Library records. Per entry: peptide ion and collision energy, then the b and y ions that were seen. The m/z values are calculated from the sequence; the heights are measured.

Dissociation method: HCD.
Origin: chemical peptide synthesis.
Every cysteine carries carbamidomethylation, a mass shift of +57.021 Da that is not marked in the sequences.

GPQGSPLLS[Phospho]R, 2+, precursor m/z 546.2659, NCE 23
155.081 : 24 b2; 175.119 : 7 y1; 283.140 : 33 b3; 340.162 : 19 b4; 342.117 : 12 y2;
427.194 : 71 b5; 455.201 : 5 y3; 469.229 : 14 y8^2; 517.755 : 22 y9^2; 637.330 : 4 b7;
665.338 : 100 y5; 750.414 : 7 b8; 752.370 : 21 y6; 809.392 : 96 y7; 937.450 : 7 y8

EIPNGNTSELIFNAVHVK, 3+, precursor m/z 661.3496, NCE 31
147.113 : 7 y1; 243.134 : 22 b2; 246.181 : 11 y2; 334.198 : 3 y6^2; 383.240 : 36 y3;
407.732 : 16 y7^2; 464.274 : 7 y8^2; 482.309 : 15 y4; 520.816 : 2 y9^2; 553.346 : 21 y5;
667.389 : 50 y6; 679.377 : 2 y12^2; 736.399 : 2 y13^2; 764.910 : 6 y14^2; 813.374 : 38 b8;
814.457 : 100 y7; 821.931 : 8 y15^2; 870.457 : 63 y16^2; 927.541 : 33 y8; 942.416 : 1 b9;
1040.625 : 15 y9; 1055.500 : 2 b10; 1169.668 : 7 y10; 1256.700 : 8 y11; 1528.812 : 4 y14

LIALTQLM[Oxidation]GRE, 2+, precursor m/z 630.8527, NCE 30
148.060 : 8 y1; 227.175 : 84 b2; 298.213 : 86 b3; 361.183 : 17 y3; 375.184 : 3 y6^2;
411.297 : 7 b4; 425.708 : 15 y7^2; 482.250 : 4 y8^2; 508.218 : 22 y4; 512.344 : 3 b5;
517.769 : 4 y9^2; 574.311 : 3 y10^2; 621.302 : 35 y5; 640.403 : 3 b6; 749.361 : 34 y6;
850.409 : 87 y7; 963.493 : 36 y8; 1034.530 : 100 y9; 1147.614 : 4 y10

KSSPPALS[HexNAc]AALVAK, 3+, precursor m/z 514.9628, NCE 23
147.113 : 16 y1; 216.134 : 26 b2; 218.150 : 39 y2; 249.140 : 15 b5^2; 284.658 : 4 b6^2;
303.166 : 33 b3; 317.218 : 15 y3; 341.200 : 13 b7^2; 400.219 : 6 b4; 430.302 : 6 y4;
501.340 : 34 y5; 568.309 : 100 b6; 572.377 : 47 y6; 681.393 : 29 b7

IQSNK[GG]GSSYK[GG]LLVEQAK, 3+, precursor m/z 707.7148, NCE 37
147.113 : 42 y1; 218.150 : 42 y2; 242.150 : 47 b2; 329.182 : 50 b3; 346.208 : 34 y3;
475.251 : 84 y4; 521.816 : 4 y8^2; 574.320 : 87 y5; 687.404 : 100 y6; 800.488 : 92 y7;
1042.625 : 23 y8; 1079.512 : 7 b9; 1205.689 : 9 y9; 1292.721 : 6 y10; 1436.774 : 13 y12

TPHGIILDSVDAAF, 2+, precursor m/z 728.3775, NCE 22
166.086 : 15 y1; 237.123 : 30 y2; 308.160 : 6 y3; 423.187 : 5 y4; 467.753 : 3 b9^2;
506.272 : 6 b5; 517.287 : 4 b10^2; 574.801 : 78 b11^2; 610.320 : 100 b12^2; 619.356 : 8 b6;
645.838 : 69 b13^2; 732.440 : 8 b7; 837.399 : 2 y8; 847.467 : 9 b8; 934.499 : 5 b9;
1033.568 : 10 b10; 1148.595 : 11 b11; 1219.632 : 18 b12; 1290.669 : 5 b13

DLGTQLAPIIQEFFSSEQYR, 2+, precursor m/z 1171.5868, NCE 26
175.119 : 6 y1; 229.118 : 7 b2; 286.140 : 6 b3; 338.182 : 7 y2; 387.187 : 12 b4;
466.241 : 10 y3; 515.246 : 19 b5; 595.283 : 7 y4; 628.330 : 53 b6; 699.367 : 100 b7;
769.348 : 27 y6; 796.420 : 3 b8; 822.407 : 16 y13^2; 857.925 : 7 y14^2; 909.504 : 9 b9;
916.416 : 17 y7; 978.497 : 4 y16^2; 1022.588 : 7 b10; 1063.484 : 17 y8; 1150.647 : 3 b11;
1192.527 : 17 y9; 1279.689 : 2 b12; 1320.585 : 29 y10; 1426.758 : 2 b13; 1433.670 : 19 y11;
1546.754 : 3 y12; 1643.806 : 92 y13; 1714.844 : 20 y14; 1827.928 : 4 y15

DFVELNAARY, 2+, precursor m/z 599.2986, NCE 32
182.081 : 6 y1; 263.103 : 72 b2; 338.182 : 5 y2; 362.171 : 16 b3; 409.219 : 9 y3;
480.257 : 14 y4; 491.214 : 7 b4; 594.299 : 46 y5; 707.383 : 66 y6; 836.426 : 100 y7;
935.495 : 45 y8; 1016.516 : 2 b9

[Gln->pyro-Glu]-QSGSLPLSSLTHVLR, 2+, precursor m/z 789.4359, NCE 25
175.119 : 11 y1; 288.203 : 11 y2; 343.125 : 20 b4; 387.271 : 6 y3; 456.209 : 16 b5;
524.330 : 8 y4; 553.262 : 6 b6; 561.835 : 100 y10^2; 618.377 : 7 y11^2; 625.378 : 11 y5;
666.346 : 9 b7; 690.404 : 6 y13^2; 738.462 : 5 y6; 753.378 : 8 b8; 825.494 : 14 y7;
912.526 : 28 y8; 1025.610 : 7 y9; 1122.663 : 75 y10; 1290.669 : 6 b13; 1403.753 : 6 b14

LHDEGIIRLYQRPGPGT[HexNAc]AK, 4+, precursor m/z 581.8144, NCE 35
147.113 : 13 y1; 218.150 : 6 y2; 251.150 : 100 b2; 366.177 : 16 b3; 367.190 : 2 y6^2;
495.220 : 2 b4; 522.277 : 2 y3; 531.295 : 5 b13^3; 552.241 : 3 b5; 873.476 : 3 b15^2